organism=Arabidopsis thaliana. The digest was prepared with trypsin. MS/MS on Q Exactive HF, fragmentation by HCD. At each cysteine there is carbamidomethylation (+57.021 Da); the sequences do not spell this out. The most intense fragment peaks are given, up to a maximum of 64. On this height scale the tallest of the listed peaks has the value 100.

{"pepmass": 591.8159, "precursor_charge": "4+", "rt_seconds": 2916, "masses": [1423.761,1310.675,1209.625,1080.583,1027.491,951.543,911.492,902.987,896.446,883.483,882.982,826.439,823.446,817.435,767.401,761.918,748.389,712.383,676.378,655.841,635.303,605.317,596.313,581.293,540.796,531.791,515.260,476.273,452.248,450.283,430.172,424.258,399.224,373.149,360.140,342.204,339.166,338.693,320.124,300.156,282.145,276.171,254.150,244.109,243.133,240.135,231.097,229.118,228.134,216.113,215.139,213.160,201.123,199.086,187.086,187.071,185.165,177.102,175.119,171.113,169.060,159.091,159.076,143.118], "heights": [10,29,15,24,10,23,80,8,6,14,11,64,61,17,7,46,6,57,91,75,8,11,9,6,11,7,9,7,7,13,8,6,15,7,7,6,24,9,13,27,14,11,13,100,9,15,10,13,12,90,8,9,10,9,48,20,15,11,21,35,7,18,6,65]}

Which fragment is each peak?
175.119 = y1 +R, 450.283 = y3 +FK, 676.378 = y5 +PE, 338.693 = y5^2, 823.446 = y6 +F, 951.543 = y7 +K, 476.273 = y7^2, 1080.583 = y8 +E, 540.796 = y8^2, 1209.625 = y9 +E, 605.317 = y9^2, 1310.675 = y10 +T, 655.841 = y10^2, 1423.761 = y11 +I, 712.383 = y11^2, 761.918 = y12^2 +V, 826.439 = y13^2 +E, 882.982 = y14^2 +L, 911.492 = y15^2 +G, 244.109 = b2 +GW, 373.149 = b3 +E, 430.172 = b4 +G, 531.791 = y8-H2O^2, 596.313 = y9-H2O^2, 817.435 = y13-H2O^2, 902.987 = y15-NH3^2, 216.113 = a2, 143.118 = GI-CO internal, 159.076 = EG-CO internal, 169.060 = EG-H2O internal, 171.113 = GI internal, 185.165 = VI-CO internal, 187.071 = EG internal, 201.123 = EV-CO internal, 213.160 = VI internal, 215.139 = IT internal, 228.134 = GIG internal, 229.118 = EV internal, 231.097 = TE internal, 243.133 = LE internal, 276.171 = KF internal, 282.145 = EGI-H2O internal, 300.156 = EGI internal, 342.204 = LEV internal, 360.140 = TEE internal, 399.224 = GLEV internal, 159.091 = imm. W, 883.483 = y14^2 iso1

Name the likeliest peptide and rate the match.
GWEGIGLEVITEEKFPEFKR (prob. 99%)

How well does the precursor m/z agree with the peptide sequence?
Error +7.8 ppm vs. calculated m/z 591.8113.